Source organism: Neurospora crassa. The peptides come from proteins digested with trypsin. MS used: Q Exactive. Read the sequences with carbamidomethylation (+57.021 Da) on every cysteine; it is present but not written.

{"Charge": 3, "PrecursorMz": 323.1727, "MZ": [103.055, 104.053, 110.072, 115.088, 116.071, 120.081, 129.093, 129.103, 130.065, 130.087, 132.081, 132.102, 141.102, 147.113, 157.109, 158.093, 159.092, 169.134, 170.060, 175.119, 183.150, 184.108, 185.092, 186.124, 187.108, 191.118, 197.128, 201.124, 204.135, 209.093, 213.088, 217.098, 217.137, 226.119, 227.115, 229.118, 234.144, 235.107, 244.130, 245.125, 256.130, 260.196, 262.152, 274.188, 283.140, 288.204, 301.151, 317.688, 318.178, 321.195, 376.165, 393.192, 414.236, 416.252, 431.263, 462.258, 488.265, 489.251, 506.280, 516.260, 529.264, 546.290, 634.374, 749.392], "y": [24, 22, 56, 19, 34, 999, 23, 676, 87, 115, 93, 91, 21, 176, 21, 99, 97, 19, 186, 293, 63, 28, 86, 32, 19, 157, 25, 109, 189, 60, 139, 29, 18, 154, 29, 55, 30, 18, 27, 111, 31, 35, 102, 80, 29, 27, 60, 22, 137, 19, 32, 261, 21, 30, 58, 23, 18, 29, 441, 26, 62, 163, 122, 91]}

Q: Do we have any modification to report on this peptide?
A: No modification to report.

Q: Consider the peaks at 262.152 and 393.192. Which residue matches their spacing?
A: The peaks are 131.040 apart, matching methionine (M) with residue mass 131.040.

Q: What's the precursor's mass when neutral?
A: Result 966.496 Da; calc: (m/z − 1.00728) × 3.

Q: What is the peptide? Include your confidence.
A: AFDKLMSR [99%]

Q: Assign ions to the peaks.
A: 104.053 immonium M; 120.081 immonium F; 157.109 y1-H2O; 158.093 y1-NH3; 175.119 y1; 191.118 a2; 244.130 internal-DK; 245.125 y2-NH3; 262.152 y2; 317.688 y5²⁺; 376.165 y3-NH3; 393.192 y3; 488.265 y4-H2O; 489.251 y4-NH3; 506.280 y4; 634.374 y5; 749.392 y6

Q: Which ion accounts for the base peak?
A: The identity of the m/z 120.081 peak is immonium F: the immonium ion of phenylalanine.